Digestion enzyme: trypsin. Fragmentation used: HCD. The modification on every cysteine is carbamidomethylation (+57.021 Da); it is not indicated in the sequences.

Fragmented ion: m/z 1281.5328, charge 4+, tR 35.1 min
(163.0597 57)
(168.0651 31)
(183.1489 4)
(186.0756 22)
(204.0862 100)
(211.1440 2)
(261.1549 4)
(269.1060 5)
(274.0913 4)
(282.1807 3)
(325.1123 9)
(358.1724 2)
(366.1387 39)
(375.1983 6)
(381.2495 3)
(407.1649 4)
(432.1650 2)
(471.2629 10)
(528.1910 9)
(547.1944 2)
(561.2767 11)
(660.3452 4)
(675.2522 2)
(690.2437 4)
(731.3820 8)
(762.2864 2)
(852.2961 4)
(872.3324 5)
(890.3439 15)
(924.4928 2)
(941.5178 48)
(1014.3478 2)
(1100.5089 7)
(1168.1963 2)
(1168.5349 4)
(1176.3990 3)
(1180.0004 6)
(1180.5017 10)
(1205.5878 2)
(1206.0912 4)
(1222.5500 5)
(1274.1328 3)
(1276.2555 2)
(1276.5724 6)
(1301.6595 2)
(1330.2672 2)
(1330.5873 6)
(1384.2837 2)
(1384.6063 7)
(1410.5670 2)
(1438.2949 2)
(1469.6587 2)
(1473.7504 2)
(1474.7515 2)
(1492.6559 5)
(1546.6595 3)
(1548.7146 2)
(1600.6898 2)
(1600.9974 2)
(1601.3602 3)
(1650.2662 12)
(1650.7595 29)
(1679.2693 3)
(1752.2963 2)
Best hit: MHYDQSQPPYYNVTAM[Oxidation]NVPIAVWNGGK plus an N-glycan near 2027 Da; its composition is open (confidence 90%)
Peak assignments: {"168.0651": "ox HexNAc-2H2O", "183.1489": "internal PI-28", "186.0756": "ox HexNAc-H2O", "204.0862": "ox HexNAc", "211.1440": "internal PI", "261.1549": "y3", "269.1060": "b2", "282.1807": "internal PIA", "358.1724": "y4-17", "366.1387": "ox HexHexNAc", "375.1983": "y4", "381.2495": "internal VPIA", "432.1650": "b3", "471.2629": "y9^2", "528.1910": "ox Hex2HexNAc", "547.1944": "b4", "561.2767": "y5", "660.3452": "y6", "675.2522": "b5", "731.3820": "y7", "762.2864": "b6", "872.3324": "b7-18", "890.3439": "b7", "924.4928": "y9-17", "941.5178": "y9", "1100.5089": "Y1^3", "1168.1963": "Y2^3", "1168.5349": "Y2^3 isotope", "1301.6595": "y12", "1410.5670": "b11", "1473.7504": "y14", "1474.7515": "y14 isotope", "1548.7146": "Y0^2", "1650.2662": "Y1^2", "1650.7595": "Y1^2 isotope"}